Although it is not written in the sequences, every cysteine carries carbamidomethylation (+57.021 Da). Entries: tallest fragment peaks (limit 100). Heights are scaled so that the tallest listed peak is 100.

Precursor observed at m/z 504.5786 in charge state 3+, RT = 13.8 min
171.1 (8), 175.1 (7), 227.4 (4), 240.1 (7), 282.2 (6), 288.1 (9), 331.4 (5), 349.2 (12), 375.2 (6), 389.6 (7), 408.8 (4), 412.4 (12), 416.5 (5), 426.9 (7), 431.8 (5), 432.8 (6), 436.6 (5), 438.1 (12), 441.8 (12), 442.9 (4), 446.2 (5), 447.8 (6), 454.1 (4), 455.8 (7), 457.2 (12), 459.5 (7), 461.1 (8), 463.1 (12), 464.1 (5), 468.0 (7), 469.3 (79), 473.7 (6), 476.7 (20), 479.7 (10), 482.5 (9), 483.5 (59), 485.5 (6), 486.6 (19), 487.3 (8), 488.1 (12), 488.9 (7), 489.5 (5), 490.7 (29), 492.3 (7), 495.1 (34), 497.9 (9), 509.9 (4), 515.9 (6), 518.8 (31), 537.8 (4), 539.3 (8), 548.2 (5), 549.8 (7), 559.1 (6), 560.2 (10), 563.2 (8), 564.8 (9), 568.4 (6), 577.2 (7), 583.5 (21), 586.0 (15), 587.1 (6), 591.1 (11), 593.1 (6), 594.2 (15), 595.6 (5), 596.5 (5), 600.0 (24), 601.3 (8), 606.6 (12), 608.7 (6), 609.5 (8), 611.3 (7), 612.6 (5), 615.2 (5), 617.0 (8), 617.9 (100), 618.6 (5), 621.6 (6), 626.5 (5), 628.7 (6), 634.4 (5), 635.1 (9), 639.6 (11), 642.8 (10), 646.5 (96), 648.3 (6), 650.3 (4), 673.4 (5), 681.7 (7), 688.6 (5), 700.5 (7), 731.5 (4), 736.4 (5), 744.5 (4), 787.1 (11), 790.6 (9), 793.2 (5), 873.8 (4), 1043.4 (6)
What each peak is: 175.1 -> y1 +R, 288.1 -> y2 +L, 646.5 -> y6, 560.2 -> y10^2, 609.5 -> y11^2 +V, 469.3 -> b8^2, 497.9 -> b9^2 +G, 563.2 -> b10^2 +M
Hits:
* FM(ox)VDDEIAGMVLR (probable)
PTMs: oxidation on M2
Chemical formula: C65H106N16O21S2
Calculated mass: 1510.7160 Da
Intensity explained: 20%
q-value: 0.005
Protein: Methyltransferase (mtgB, A0A1F2PLH1)
Location: 361-373
Neutral mass: 1510.714 Da

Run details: Species listed for the study: Acetobacterium wieringae and Anaerotignum neopropionicum DSM 3847. Experimental condition: strain: Acetobacterium wieringae strain JM + Anaerotignum neopropionicum DSM 3847; material: cell pellet; treatment: carbon monoxide with 20 mM acetate; medium: basal medium with 1 mM formate, 0.1 g/L yeast extract, 20 mM acetate, CO/N2/CO2 (50:30:20) headspace; time: day 15; extract: SDS lysate, in-gel trypsin digest; fraction: gel slice 1. Cleaved with trypsin. Precursors were fragmented using CID; instrument: LTQ Orbitrap. Fragments were measured at unit resolution, so match them within 0.5 m/z.